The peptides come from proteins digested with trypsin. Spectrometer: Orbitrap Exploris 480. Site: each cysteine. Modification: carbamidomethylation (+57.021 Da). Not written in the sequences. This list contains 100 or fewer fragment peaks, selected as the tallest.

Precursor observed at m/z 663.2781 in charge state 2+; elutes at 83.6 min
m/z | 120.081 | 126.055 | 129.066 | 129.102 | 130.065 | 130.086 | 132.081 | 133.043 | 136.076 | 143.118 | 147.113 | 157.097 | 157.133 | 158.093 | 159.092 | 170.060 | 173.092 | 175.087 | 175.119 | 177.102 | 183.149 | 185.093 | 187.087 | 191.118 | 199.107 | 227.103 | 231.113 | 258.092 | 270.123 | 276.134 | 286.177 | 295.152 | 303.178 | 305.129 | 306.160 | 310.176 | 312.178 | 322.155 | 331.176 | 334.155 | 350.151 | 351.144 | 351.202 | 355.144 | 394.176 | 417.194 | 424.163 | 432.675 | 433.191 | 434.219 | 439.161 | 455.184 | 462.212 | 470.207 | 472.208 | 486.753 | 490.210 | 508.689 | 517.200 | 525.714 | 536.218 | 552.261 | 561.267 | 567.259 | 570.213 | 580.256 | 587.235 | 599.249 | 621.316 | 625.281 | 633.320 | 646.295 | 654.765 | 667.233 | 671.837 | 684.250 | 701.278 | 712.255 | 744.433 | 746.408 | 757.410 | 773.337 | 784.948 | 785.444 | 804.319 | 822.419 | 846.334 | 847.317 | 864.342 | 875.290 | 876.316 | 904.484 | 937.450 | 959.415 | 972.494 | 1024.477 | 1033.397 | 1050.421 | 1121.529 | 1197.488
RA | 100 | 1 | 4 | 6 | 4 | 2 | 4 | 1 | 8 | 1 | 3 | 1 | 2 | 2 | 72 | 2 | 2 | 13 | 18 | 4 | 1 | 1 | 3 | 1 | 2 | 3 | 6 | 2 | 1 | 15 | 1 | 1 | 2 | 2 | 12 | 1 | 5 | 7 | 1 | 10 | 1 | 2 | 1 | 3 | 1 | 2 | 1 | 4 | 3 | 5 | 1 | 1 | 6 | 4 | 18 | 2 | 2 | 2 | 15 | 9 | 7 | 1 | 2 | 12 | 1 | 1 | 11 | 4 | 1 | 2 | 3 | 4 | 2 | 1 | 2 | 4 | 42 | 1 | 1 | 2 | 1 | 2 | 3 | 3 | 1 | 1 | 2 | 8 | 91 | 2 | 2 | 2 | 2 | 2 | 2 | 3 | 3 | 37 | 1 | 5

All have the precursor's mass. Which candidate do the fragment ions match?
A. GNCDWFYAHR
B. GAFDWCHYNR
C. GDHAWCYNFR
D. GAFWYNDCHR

GAFWYNDCHR, candidate D.

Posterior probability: 99%
Peaks accounted for: y1 = 175.119, y2 = 312.178, y3 = 472.208, y4 = 587.235, y5 = 701.278, y5(2+) = 351.144, y6 = 864.342, y6(2+) = 432.675, y7 = 1050.421, y7(2+) = 525.714, y8 = 1197.488, y8(2+) = 599.249, b2 = 129.066, b3 = 276.134, b4 = 462.212, b5 = 625.281, y1-NH3 = 158.093, y2-NH3 = 295.152, y3-NH3 = 455.184, y4-NH3 = 570.213, y5-NH3 = 684.250, y6-H2O = 846.334, y6-NH3 = 847.317, y6-NH3(2+) = 424.163, y7-NH3 = 1033.397, y7-NH3(2+) = 517.200, a4 = 434.219, p-NH3(2+) = 654.765, internal FW-CO = 306.160, internal WY-CO = 322.155, internal FW = 334.155, internal WY = 350.151, immonium F = 120.081, immonium C(cam) = 133.043, immonium Y = 136.076, immonium W = 159.092